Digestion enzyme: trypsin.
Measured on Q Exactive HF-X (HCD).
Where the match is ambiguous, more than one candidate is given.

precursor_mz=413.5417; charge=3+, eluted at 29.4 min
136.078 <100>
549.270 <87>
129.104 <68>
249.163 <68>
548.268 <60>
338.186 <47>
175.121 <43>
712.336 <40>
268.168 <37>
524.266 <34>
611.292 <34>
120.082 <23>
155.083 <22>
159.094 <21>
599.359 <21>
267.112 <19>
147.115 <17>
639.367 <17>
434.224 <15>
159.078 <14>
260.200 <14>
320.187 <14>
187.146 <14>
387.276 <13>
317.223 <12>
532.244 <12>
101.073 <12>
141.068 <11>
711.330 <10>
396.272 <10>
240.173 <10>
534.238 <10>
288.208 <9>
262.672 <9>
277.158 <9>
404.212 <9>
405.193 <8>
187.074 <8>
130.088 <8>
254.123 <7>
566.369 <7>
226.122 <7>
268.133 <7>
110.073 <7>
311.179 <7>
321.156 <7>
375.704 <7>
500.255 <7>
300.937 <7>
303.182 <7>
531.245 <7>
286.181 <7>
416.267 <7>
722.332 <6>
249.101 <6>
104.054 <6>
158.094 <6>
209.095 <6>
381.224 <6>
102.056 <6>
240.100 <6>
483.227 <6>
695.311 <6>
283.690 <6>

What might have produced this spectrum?
1. NKEQQSWYR, probability 0.99

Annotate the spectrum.
imm Q = 101.073; imm E = 102.056; imm Y = 136.078; y1-NH3 = 158.094; imm W = 159.094; y1 = 175.121; b2-NH3 = 226.122; y3-NH3++ = 254.123; y2-NH3 = 321.156; y2 = 338.186; b4-NH3 = 483.227; b4 = 500.255; y3 = 524.266; y4 = 611.292; y5-NH3 = 722.332

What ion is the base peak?
The identity of the m/z 136.078 peak is imm Y: the immonium ion of tyrosine.

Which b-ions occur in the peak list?
b4.